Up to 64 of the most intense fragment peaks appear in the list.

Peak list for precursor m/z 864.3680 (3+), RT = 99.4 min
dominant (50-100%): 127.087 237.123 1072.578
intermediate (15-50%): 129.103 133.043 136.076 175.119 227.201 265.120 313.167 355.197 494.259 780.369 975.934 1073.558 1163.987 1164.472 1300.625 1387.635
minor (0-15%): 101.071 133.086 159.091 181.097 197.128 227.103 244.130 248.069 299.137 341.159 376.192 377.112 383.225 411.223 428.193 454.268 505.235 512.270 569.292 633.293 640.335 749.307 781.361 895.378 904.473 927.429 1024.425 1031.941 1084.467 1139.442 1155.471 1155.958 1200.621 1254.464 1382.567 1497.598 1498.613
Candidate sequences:
* TYC[Carbamidomethyl]SEPEKVDKDDEDFQESNR (prob. 99%)
Modifications: carbamidomethylation on C3
Molecular formula: C106H159N29O45S
Precursor mass error: +2.2 ppm
Intensity explained: 49%
Bonds covered: 14 of 20
Residues the ladder does not order: T1-Y2, C3-E5, E7-V9, S19-N20
Labelled peaks:
imm. Q: 101.071
imm. C(cam): 133.043
imm. Y: 136.076
y1: 175.119
a2: 237.123
b2: 265.120
internal-PEK: 355.197
y3: 376.192
internal-C[Carbamidomethyl]SE: 377.112
internal-PEKV: 454.268
y4: 505.235
internal-PEKVD: 569.292
y5: 633.293
y12^2: 749.307
y6: 780.369
y7: 895.378
y15^2: 927.429
y16^2: 975.934
y8: 1024.425
y17-NH3^2: 1031.941
y9: 1139.442
y19-NH3^2: 1155.471
y19^2: 1163.987
y10: 1254.464
y11: 1382.567
y12: 1497.598
y12 isotope: 1498.613

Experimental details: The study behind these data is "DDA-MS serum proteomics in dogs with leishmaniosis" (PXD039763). Organism: Canis lupus familiaris. The proteins were cleaved with trypsin. Instrument used: Q Exactive.